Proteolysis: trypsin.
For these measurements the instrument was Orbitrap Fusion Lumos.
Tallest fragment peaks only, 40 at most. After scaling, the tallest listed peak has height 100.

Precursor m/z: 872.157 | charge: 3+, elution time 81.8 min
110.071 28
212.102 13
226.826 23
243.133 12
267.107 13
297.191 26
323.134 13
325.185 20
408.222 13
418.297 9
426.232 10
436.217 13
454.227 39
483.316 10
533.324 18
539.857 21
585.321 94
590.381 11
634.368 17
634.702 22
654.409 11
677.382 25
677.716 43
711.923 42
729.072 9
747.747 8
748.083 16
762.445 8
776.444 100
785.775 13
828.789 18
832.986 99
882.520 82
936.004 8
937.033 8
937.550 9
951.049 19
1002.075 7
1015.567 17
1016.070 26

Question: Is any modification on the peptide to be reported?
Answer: Yes, a TMTpro tag on the N-terminus and a TMTpro tag on K3.

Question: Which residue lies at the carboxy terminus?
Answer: The residue is leucine or isoleucine (L/I).

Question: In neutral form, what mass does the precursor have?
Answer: 2613.449 Da = 3 × (m/z − 1.00728).

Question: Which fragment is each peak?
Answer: b8++ at 776.444 | b9++ at 832.986 | y6 at 585.321 | b10++ at 882.520 | b7++ at 711.923 | int(PGGLE) at 454.227 | imm H at 110.071 | b12++ 13C at 1016.070 | b4++ at 539.857 | int(PGGL) at 325.185 | b11++ at 951.049 | b2 at 533.324 | b12++ at 1015.567 | int(HE) at 267.107 | int(PGG) at 212.102 | y2-H2O at 243.133 | b6++ at 654.409 | b5++ at 590.381 | b3++ at 483.316 | b1 at 418.297

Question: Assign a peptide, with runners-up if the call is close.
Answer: [TMTpro]-IDK[TMTpro]ITQDELVHEPGGLEL
Assignment confidence: very strong
Competing matches: none close

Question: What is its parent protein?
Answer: Uncharacterized protein (Bd2459, Q6MKE0), residues 161 to 178.

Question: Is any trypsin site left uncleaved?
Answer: 1: after K3.

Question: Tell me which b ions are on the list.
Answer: b1, b2, b3, b4, b5, b6, b7, b8, b9, b10, b11 and b12.